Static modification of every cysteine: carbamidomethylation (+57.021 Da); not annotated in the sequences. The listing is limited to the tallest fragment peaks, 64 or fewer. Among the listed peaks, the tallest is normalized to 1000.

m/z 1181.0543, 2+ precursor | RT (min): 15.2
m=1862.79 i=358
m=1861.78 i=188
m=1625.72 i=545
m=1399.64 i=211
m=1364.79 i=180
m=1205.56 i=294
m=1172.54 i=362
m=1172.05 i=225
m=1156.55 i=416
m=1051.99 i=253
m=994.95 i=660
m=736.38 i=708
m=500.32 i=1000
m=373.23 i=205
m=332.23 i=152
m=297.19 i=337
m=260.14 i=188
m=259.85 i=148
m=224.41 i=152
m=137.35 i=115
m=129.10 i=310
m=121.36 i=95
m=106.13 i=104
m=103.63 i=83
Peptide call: MKLPEHPEGGEPEDDEAPAKGK, probability 0.90
PTMs: none; Molecular formula: C100H157N27O37S; Calculated monoisotopic mass: 2360.0954 Da; Explained intensity: 84%; Protein: Cell growth-regulating nucleolar protein (LYAR, Q9NX58); Protein positions: 287-308; Species: Homo sapiens; Order taken from the database: M1-K2, P4-H6, P7-E8, G9-E11, P12-A17, P18-A19, K20-K22
Ion assignments: 129.10: y1-H2O+, 260.14: b2+, 297.19: int PAK, 332.23: y3+, 373.23: b3+, 500.32: y5+, 736.38: b6+, 994.95: y19++, 1156.55: y11+, 1172.05: precursor-H2O++, 1172.54: precursor-NH3++, 1205.56: b11+, 1399.64: y14+, 1625.72: y16+, 1861.78: b17+, 1862.79: b17+ iso1

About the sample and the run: Species sampled: Homo sapiens. Enzyme: trypsin. Instrument for these spectra: Orbitrap Fusion Lumos.